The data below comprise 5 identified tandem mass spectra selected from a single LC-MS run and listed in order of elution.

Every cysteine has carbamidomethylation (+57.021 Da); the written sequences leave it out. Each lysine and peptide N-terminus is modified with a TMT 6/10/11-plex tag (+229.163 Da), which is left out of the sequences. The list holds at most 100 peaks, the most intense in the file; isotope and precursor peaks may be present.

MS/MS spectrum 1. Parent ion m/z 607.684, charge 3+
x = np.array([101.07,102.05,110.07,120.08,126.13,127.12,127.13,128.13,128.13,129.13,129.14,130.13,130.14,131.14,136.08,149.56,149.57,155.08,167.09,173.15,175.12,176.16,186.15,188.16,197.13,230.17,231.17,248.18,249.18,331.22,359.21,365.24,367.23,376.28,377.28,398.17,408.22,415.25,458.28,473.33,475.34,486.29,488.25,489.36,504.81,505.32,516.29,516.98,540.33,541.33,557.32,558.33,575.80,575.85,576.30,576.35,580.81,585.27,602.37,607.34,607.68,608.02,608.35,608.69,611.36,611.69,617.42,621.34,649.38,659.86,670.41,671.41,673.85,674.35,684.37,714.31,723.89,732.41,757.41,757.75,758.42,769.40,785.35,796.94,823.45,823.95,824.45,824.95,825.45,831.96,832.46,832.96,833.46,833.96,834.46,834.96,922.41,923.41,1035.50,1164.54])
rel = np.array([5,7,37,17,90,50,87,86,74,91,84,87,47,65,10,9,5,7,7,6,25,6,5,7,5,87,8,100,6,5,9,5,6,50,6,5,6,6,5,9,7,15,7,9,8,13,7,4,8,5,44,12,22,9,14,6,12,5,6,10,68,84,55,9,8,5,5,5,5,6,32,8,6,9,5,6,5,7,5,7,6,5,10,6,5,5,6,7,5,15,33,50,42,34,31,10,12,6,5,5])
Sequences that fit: {"EEGKEEWVK": "good"}
Elemental formula: C74[13C]12H136N15[15N]3O24; Precursor neutral mass: 1820.030 Da
Interpreted peaks: {"102.05": "Imm-E", "126.13": "reporter", "127.12": "reporter", "127.13": "reporter", "128.13": "reporter", "128.13": "reporter", "129.13": "reporter", "129.14": "reporter", "130.13": "reporter", "130.14": "reporter", "131.14": "reporter", "230.17": "intact tag", "231.17": "intact tag+i", "331.22": "y3(2+)", "359.21": "b1", "376.28": "y1", "377.28": "y1+i", "475.34": "y2", "488.25": "b2", "516.29": "b5(2+)", "580.81": "b6(2+)", "607.68": "precursor(3+)", "608.02": "precursor(3+)+i", "608.35": "precursor(3+)+2i", "608.69": "precursor(3+)+3i", "673.85": "b7(2+)", "674.35": "b7(2+)+i"}

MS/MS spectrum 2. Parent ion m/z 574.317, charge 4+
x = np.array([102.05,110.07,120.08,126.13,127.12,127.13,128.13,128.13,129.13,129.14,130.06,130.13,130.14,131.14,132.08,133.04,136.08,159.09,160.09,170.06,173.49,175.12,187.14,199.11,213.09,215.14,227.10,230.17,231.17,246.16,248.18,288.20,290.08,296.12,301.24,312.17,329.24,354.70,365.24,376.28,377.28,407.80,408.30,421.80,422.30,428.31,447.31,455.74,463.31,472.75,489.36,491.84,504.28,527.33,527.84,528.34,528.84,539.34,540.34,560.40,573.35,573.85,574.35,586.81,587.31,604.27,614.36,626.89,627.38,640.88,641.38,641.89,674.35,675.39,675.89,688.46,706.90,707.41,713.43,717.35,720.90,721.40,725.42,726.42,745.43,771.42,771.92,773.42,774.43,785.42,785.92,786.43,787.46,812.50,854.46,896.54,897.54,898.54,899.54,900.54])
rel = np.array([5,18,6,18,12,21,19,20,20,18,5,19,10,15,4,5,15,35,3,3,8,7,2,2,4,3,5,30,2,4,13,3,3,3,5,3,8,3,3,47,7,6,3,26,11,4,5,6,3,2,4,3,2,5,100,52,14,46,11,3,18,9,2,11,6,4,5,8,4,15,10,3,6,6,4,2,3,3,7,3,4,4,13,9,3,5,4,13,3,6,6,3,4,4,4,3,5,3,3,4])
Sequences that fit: {"VVGKPDPECEWYK": "firm"}
Elemental formula: C97[13C]12H167N20[15N]3O28S; Precursor neutral mass: 2293.239 Da
Interpreted peaks: {"102.05": "Imm-E", "126.13": "reporter", "127.12": "reporter", "127.13": "reporter", "128.13": "reporter", "128.13": "reporter", "129.13": "reporter", "129.14": "reporter", "130.13": "reporter", "130.14": "reporter", "131.14": "reporter", "133.04": "Imm-C(cam)", "136.08": "Imm-Y", "159.09": "Imm-W", "160.09": "Imm-W+i", "199.11": "internal PE-CO", "213.09": "internal PD", "227.10": "internal PE", "230.17": "intact tag", "231.17": "intact tag+i", "290.08": "internal EC", "301.24": "a1", "329.24": "b1", "354.70": "y3-NH3(2+)", "376.28": "y1", "377.28": "y1+i", "421.80": "b4(2+)", "422.30": "b4(2+)+i", "428.31": "b2", "527.84": "b6(2+)", "528.34": "b6(2+)+i", "528.84": "b6(2+)+2i", "539.34": "y2", "540.34": "y2+i", "640.88": "b8(2+)", "641.38": "b8(2+)+i", "641.89": "b8(2+)+2i", "707.41": "y3-H2O", "720.90": "b9(2+)", "721.40": "b9(2+)+i", "725.42": "y3", "726.42": "y3+i", "785.42": "b10(2+)", "785.92": "b10(2+)+i", "786.43": "b10(2+)+2i", "854.46": "y4"}

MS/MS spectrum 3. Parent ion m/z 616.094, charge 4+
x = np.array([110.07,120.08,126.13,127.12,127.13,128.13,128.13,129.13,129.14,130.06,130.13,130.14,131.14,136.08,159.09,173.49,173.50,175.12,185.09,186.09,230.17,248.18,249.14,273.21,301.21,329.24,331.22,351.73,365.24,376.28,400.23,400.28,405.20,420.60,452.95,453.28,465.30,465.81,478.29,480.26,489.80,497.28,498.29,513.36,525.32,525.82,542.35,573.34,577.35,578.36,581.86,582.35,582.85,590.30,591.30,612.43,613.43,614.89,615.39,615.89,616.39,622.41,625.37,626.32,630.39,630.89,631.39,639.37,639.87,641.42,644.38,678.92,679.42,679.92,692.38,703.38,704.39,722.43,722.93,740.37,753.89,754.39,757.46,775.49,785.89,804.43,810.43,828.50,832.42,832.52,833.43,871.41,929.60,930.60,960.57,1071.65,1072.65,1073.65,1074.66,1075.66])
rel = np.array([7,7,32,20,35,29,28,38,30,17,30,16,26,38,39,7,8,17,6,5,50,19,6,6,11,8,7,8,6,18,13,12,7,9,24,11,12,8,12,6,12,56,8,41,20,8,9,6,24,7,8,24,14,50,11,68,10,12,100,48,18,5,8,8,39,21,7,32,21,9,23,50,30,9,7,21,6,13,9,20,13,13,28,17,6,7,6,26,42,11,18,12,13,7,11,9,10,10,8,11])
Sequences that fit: {"SSADLEWSPPLKDGGSK": "firm"}
Elemental formula: C101[13C]12H180N23[15N]3O34; Precursor neutral mass: 2460.347 Da
Interpreted peaks: {"126.13": "reporter", "127.12": "reporter", "127.13": "reporter", "128.13": "reporter", "128.13": "reporter", "129.13": "reporter", "129.14": "reporter", "130.13": "reporter", "130.14": "reporter", "131.14": "reporter", "159.09": "Imm-W", "230.17": "intact tag", "376.28": "y1", "420.60": "y8(3+)", "452.95": "y9(3+)", "453.28": "y9(3+)+i", "525.32": "y6(2+)", "525.82": "y6(2+)+i", "573.34": "y7-NH3(2+)", "577.35": "y4", "578.36": "y4+i", "581.86": "y7(2+)", "590.30": "b4", "591.30": "b4+i", "630.39": "y8(2+)", "630.89": "y8(2+)+i", "631.39": "y8(2+)+2i", "678.92": "y9(2+)", "679.42": "y9(2+)+i", "679.92": "y9(2+)+2i", "692.38": "y5", "703.38": "b5", "704.39": "b5+i", "722.43": "y10(2+)", "722.93": "y10(2+)+i", "804.43": "a6", "832.42": "b6", "833.43": "b6+i"}

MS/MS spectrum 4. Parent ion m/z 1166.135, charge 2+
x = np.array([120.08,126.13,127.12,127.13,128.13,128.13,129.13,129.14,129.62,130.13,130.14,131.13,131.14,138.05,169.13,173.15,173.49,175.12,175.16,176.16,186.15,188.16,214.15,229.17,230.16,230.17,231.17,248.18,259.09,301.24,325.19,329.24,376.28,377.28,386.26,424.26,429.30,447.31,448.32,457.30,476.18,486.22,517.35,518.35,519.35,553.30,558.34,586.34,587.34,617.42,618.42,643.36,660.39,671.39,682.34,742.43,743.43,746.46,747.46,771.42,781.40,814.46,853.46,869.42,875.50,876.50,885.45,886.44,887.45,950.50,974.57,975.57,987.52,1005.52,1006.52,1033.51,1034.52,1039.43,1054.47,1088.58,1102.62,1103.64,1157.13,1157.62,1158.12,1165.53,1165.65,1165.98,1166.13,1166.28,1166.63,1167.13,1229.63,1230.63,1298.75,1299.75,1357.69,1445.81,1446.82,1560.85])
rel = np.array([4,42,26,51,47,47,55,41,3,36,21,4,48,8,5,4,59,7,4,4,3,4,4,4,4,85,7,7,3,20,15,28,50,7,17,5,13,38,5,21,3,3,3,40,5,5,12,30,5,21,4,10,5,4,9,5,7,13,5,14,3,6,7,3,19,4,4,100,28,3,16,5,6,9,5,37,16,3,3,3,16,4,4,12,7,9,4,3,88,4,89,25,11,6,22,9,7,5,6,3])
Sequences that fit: {"VGAEGQDFPVQVEEVAAK": "firm"}
Elemental formula: C98[13C]8H169N23[15N]2O33; Precursor neutral mass: 2330.255 Da
Interpreted peaks: {"120.08": "Imm-F", "126.13": "reporter", "127.12": "reporter", "127.13": "reporter", "128.13": "reporter", "128.13": "reporter", "129.13": "reporter", "129.14": "reporter", "130.13": "reporter", "130.14": "reporter", "131.13": "reporter", "131.14": "reporter", "230.17": "intact tag", "231.17": "intact tag+i", "259.09": "internal EE", "301.24": "a1", "325.19": "internal PVQ", "329.24": "b1", "376.28": "y1", "377.28": "y1+i", "386.26": "b2", "424.26": "internal PVQV", "429.30": "a3", "447.31": "y2", "448.32": "y2+i", "457.30": "b3", "486.22": "internal QVEE", "518.35": "y3", "519.35": "y3+i", "553.30": "internal PVQVE", "558.34": "a4", "586.34": "b4", "587.34": "b4+i", "617.42": "y4", "618.42": "y4+i", "643.36": "b5", "682.34": "internal PVQVEE", "743.43": "a6", "746.46": "y5", "747.46": "y5+i", "771.42": "b6", "869.42": "b7-NH3", "875.50": "y6", "876.50": "y6+i", "886.44": "b7", "887.45": "b7+i", "974.57": "y7", "975.57": "y7+i", "1005.52": "a8", "1006.52": "a8+i", "1033.51": "b8", "1034.52": "b8+i", "1102.62": "y8", "1157.13": "precursor-H2O(2+)", "1157.62": "precursor-NH3(2+)", "1158.12": "precursor-NH3(2+)+i", "1166.13": "precursor(2+)", "1166.63": "precursor(2+)+i", "1167.13": "precursor(2+)+2i", "1229.63": "b10", "1230.63": "b10+i", "1298.75": "y10", "1299.75": "y10+i", "1357.69": "b11", "1445.81": "y11", "1446.82": "y11+i", "1560.85": "y12"}

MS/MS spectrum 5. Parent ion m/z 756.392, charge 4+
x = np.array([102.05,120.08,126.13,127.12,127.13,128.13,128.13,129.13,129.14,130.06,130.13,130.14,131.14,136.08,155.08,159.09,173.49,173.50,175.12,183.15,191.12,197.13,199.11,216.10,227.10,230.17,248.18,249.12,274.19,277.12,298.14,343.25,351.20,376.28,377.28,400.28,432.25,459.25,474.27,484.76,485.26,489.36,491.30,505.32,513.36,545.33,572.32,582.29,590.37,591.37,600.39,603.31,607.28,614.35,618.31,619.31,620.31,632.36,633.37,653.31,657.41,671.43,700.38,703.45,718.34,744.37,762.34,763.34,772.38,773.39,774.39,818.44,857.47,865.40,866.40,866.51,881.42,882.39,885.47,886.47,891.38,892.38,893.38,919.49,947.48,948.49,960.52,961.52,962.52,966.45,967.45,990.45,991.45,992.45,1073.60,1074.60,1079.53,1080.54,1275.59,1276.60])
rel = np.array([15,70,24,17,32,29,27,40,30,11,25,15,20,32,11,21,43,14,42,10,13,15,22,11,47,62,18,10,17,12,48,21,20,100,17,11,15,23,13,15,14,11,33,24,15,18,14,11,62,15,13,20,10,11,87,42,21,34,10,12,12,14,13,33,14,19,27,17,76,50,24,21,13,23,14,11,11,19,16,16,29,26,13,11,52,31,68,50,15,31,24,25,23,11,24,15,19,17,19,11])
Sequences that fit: {"AMLSWEPPLEDGGSEITNYIVDK": "firm"}
Elemental formula: C130[13C]8H214N28[15N]2O43S; Precursor neutral mass: 3021.539 Da
Interpreted peaks: {"102.05": "Imm-E", "126.13": "reporter", "127.12": "reporter", "127.13": "reporter", "128.13": "reporter", "128.13": "reporter", "129.13": "reporter", "129.14": "reporter", "130.13": "reporter", "130.14": "reporter", "131.14": "reporter", "136.08": "Imm-Y", "159.09": "Imm-W", "230.17": "intact tag", "376.28": "y1", "377.28": "y1+i", "432.25": "b2", "491.30": "y2", "545.33": "b3", "590.37": "y3", "591.37": "y3+i", "614.35": "b4-H2O", "620.31": "y20(4+)", "632.36": "b4", "633.37": "b4+i", "703.45": "y4", "818.44": "b5", "866.51": "y5", "919.49": "a6", "947.48": "b6", "948.49": "b6+i"}
Probable co-eluting peptide: ICDPGLTAFEPEALGNLVEGMDFHR, charge 4, m/z 755.12; its peaks: y1 175.12, y3 459.25, b3 618.31, y6 762.34, b5 772.38, b6 885.47, y7 891.38, y8 990.45

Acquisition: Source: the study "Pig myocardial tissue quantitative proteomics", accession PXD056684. Material from Sus scrofa domesticus was analysed. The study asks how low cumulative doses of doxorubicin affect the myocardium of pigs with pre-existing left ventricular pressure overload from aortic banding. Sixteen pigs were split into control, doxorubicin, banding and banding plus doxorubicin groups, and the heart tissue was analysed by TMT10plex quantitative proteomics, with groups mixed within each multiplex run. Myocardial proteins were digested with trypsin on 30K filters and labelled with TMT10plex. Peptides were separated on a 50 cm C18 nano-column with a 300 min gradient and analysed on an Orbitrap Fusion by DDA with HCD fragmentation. Conditions of this sample: strain: Large White; material: myocardial tissue. The digestion used trypsin. The measurements used Orbitrap Fusion as the mass spectrometer and HCD for fragmentation.